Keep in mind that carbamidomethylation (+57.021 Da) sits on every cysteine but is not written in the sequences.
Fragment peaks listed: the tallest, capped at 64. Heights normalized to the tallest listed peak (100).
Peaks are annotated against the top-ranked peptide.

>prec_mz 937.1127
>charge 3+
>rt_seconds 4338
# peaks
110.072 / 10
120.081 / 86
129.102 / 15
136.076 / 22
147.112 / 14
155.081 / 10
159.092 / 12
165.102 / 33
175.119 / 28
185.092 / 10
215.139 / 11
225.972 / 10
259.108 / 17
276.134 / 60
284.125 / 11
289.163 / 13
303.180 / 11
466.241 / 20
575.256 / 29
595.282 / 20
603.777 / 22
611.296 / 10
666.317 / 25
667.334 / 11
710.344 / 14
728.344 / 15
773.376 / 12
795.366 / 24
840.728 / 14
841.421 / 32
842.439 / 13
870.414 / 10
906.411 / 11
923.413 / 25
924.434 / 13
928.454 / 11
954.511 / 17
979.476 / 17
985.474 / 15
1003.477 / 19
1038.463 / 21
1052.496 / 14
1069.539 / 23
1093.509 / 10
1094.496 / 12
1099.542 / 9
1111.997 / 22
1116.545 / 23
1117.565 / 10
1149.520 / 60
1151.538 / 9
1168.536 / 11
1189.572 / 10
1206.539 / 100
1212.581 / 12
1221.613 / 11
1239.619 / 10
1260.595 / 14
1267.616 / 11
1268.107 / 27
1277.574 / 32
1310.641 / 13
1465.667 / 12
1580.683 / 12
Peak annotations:
175.119	y_1 +R
303.180	y_2 +Q
466.241	y_3 +Y
595.282	y_4 +E
666.317	y_5 +A
795.366	y_6 +E
923.413	y_7 +Q
1149.520	y_9 +PE
575.256	y_9^2
1206.539	y_10 +G
603.777	y_10^2
1277.574	y_11 +A
1465.667	y_13 +ST
1580.683	y_14 +D
1267.616	y_23^2
276.134	b_2 +FQ
773.376	b_7
1003.477	b_9 +TE
1116.545	b_10 +I
906.411	y_7-NH3
259.108	b_2-NH3
985.474	b_9-H2O
1099.542	b_10-NH3
155.081	int. PG
215.139	int. TL
284.125	int. PGE
120.081	immonium F
136.076	immonium Y
1268.107	y_23^2 13C
Best match: FQPGETLTEILDSTAGPEQEAEYQR, near certain, 99%
Modifications: none; Elemental formula: C121H185N31O46; Calculated monoisotopic mass: 2808.3090 Da; Mass error: +2.6 ppm; Bonds covered: 16 of 24; Residues the ladder does not order: F1-Q2, P3-L7, T8-E9, S13-T14, P17-E18

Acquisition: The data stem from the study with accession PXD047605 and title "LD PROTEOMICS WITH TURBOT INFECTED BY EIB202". Species: Scophthalmus maximus. Digestion: trypsin. Spectra from Q Exactive HF, fragmentation method HCD.